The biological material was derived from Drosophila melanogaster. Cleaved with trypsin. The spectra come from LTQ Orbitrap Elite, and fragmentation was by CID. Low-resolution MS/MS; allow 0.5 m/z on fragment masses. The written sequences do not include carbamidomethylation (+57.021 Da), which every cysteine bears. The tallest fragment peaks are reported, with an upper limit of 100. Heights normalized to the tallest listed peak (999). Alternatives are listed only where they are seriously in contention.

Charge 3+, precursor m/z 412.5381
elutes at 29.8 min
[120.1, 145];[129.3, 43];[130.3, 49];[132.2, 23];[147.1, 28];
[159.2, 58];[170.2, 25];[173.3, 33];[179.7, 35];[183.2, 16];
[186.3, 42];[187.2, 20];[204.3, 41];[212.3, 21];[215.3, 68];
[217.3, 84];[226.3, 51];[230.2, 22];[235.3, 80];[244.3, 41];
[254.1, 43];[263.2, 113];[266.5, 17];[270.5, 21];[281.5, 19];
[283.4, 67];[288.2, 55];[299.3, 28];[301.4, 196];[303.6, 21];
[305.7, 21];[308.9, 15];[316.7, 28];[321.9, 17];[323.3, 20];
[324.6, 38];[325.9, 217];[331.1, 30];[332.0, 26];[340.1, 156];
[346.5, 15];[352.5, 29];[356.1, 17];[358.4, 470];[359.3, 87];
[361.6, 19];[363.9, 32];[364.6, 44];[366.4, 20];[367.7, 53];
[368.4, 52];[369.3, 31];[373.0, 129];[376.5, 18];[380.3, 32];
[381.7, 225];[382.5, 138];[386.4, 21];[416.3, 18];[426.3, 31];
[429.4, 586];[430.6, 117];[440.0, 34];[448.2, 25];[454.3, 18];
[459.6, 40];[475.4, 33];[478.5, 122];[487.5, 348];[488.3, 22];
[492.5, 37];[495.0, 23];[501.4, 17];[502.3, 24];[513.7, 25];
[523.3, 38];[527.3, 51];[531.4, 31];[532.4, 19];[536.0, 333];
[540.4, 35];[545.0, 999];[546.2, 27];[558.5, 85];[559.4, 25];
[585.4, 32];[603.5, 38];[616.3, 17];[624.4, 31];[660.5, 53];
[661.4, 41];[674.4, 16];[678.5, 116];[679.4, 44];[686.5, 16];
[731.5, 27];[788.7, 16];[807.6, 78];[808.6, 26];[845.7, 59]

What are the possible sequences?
{"FDKTWEAGPGK": "99%"}

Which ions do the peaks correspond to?
ion	m/z
y10²⁺	545.0
y5	429.4
y4	358.4
y9²⁺	487.5
y10-H2O²⁺	536.0
y3	301.4
b5²⁺	340.1
y7²⁺	373.0
y9-H2O²⁺	478.5
b5	678.5
b2	263.2
y4 M+1	359.3
y6	558.5
a2	235.3
b6	807.6
y5²⁺	215.3
y3-H2O	283.4
y8	845.7
W immonium	159.2
y1-NH3	130.3
b5 M+1	679.4
y1-H2O	129.3
y2-H2O	186.3
y2	204.3
b4	492.5
b4-NH3	475.4
b6 M+1	808.6
y6 M+1	559.4

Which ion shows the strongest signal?
Ion: y10²⁺. m/z: 545.0. Corresponds to the last 10 residues (DKTWEAGPGK), charge 2+.

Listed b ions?
b2, b4, b5 and b6.

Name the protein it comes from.
Period circadian protein (per, P07663), residues 204 to 214.